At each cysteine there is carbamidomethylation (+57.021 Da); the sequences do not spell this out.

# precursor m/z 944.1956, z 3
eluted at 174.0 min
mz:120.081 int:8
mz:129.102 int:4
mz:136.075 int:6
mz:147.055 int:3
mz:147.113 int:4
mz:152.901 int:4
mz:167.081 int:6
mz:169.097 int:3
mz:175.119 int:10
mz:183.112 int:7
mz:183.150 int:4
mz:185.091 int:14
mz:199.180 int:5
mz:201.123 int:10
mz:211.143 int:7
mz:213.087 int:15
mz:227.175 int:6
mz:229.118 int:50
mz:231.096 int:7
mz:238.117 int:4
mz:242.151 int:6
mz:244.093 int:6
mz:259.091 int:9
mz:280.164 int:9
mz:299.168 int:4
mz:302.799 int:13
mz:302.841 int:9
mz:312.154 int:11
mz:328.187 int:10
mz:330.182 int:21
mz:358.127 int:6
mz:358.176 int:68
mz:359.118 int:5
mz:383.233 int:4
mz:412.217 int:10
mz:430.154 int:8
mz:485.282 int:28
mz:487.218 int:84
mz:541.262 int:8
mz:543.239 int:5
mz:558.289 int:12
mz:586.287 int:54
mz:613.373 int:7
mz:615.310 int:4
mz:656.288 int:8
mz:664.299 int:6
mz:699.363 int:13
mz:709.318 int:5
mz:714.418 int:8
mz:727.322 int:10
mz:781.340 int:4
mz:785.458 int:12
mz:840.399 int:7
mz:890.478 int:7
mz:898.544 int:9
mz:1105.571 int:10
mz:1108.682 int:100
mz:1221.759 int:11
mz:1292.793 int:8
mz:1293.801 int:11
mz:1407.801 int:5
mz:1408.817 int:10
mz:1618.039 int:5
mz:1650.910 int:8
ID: [Gln->pyro-Glu]-QFVEVIIAPSINEDALPILATKPNVR (0.99)
Intensity explained: 77% | Bond coverage: 14 of 25 | Order not fixed by the main ion series: Q1-V3, I7-I11, N12-D14, P17-I18, P23-V25
Marked peaks:
mz:120.081 int:8 Imm-F
mz:129.102 int:4 unknown
mz:136.075 int:6 unknown
mz:147.055 int:3 unknown
mz:147.113 int:4 unknown
mz:152.901 int:4 unknown
mz:167.081 int:6 PS-H2O internal
mz:169.097 int:3 AP internal
mz:175.119 int:10 y1
mz:183.112 int:7 SI-H2O internal
mz:183.150 int:4 LP-CO internal
mz:185.091 int:14 PS internal
mz:199.180 int:5 II-CO internal
mz:201.123 int:10 SI internal
mz:211.143 int:7 LP internal
mz:213.087 int:15 unknown
mz:227.175 int:6 II internal
mz:229.118 int:50 VE internal
mz:231.096 int:7 unknown
mz:238.117 int:4 unknown
mz:242.151 int:6 unknown
mz:244.093 int:6 NE internal
mz:259.091 int:9 unknown
mz:280.164 int:9 unknown
mz:299.168 int:4 unknown
mz:302.799 int:13 unknown
mz:302.841 int:9 unknown
mz:312.154 int:11 unknown
mz:328.187 int:10 VEV internal
mz:330.182 int:21 a3
mz:358.127 int:6 unknown
mz:358.176 int:68 b3
mz:359.118 int:5 NED internal
mz:383.233 int:4 unknown
mz:412.217 int:10 PSIN internal
mz:430.154 int:8 NEDA internal
mz:485.282 int:28 y4
mz:487.218 int:84 b4
mz:541.262 int:8 PSINE internal
mz:543.239 int:5 unknown
mz:558.289 int:12 a5
mz:586.287 int:54 b5
mz:613.373 int:7 y5
mz:615.310 int:4 unknown
mz:656.288 int:8 PSINED internal
mz:664.299 int:6 unknown
mz:699.363 int:13 b6
mz:709.318 int:5 unknown
mz:714.418 int:8 y6
mz:727.322 int:10 unknown
mz:781.340 int:4 unknown
mz:785.458 int:12 y7
mz:840.399 int:7 unknown
mz:890.478 int:7 unknown
mz:898.544 int:9 y8
mz:1105.571 int:10 unknown
mz:1108.682 int:100 y10
mz:1221.759 int:11 y11
mz:1292.793 int:8 y12
mz:1293.801 int:11 y12 isotope
mz:1407.801 int:5 unknown
mz:1408.817 int:10 unknown
mz:1618.039 int:5 unknown
mz:1650.910 int:8 y15

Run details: The study's record names Candida albicans and Proteus mirabilis HI4320. Peptides were generated by digestion with trypsin. Source instrument: Q Exactive HF.